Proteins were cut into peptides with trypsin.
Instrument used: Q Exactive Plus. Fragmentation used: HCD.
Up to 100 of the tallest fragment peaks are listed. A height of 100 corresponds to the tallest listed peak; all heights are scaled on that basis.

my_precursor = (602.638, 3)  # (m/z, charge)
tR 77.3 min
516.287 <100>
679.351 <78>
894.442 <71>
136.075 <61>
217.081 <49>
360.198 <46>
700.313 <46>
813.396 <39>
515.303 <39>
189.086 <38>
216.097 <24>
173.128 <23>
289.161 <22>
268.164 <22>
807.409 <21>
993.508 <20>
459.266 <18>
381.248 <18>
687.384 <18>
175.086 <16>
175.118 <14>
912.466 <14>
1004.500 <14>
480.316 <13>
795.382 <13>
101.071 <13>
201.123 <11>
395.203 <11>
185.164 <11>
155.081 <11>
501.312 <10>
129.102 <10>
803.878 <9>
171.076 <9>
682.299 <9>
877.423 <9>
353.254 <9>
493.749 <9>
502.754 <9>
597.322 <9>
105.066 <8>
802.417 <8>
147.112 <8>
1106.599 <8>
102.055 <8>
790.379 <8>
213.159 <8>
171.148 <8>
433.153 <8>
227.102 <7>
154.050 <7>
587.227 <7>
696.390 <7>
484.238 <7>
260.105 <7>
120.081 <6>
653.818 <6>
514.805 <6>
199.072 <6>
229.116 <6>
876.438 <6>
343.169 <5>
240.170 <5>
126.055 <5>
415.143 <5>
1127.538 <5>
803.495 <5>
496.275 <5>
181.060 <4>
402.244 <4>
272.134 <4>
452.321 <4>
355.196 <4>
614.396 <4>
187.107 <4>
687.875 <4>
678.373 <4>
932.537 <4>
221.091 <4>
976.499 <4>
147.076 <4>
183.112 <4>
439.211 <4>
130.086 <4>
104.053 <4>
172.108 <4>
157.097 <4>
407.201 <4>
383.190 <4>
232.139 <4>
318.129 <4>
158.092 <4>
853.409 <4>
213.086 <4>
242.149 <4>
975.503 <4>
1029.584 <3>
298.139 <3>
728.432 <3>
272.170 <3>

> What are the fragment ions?
101.071 = Imm-Q, 102.055 = Imm-E, 129.102 = GV-CO internal, 136.075 = Imm-Y, 155.081 = PG internal, 157.097 = GV internal, 158.092 = y1-NH3+, 175.118 = y1+, 185.164 = LV-CO internal, 187.107 = VS internal, 189.086 = a2+, 199.072 = b2-H2O+, 213.086 = DP internal, 213.159 = LV internal, 216.097 = SQ internal, 217.081 = b2+, 221.091 = YG internal, 232.139 = y2+, 268.164 = PGL internal, 272.134 = y3-NH3+, 289.161 = y3+, 318.129 = b3+, 343.169 = y4-NH3+, 360.198 = y4+, 381.248 = PGLL internal, 383.190 = DPGL internal, 415.143 = b4-H2O+, 433.153 = b4+, 439.211 = y9-NH3++, 459.266 = y5+, 480.316 = PGLLV internal, 516.287 = y6+, 587.227 = b6+, 678.373 = y14-H2O++, 679.351 = y7+, 682.299 = b7-H2O+, 687.384 = y14++, 700.313 = b7+, 790.379 = y8-NH3+, 795.382 = b8-H2O+, 807.409 = y8+, 813.396 = b8+, 876.438 = y9-H2O+, 894.442 = y9+, 912.466 = b9+, 975.503 = y10-H2O+, 976.499 = y10-H2O+ isotope, 993.508 = y10+, 1106.599 = y11+

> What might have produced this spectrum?
SETDPGLLVSQYGVAGGR 99%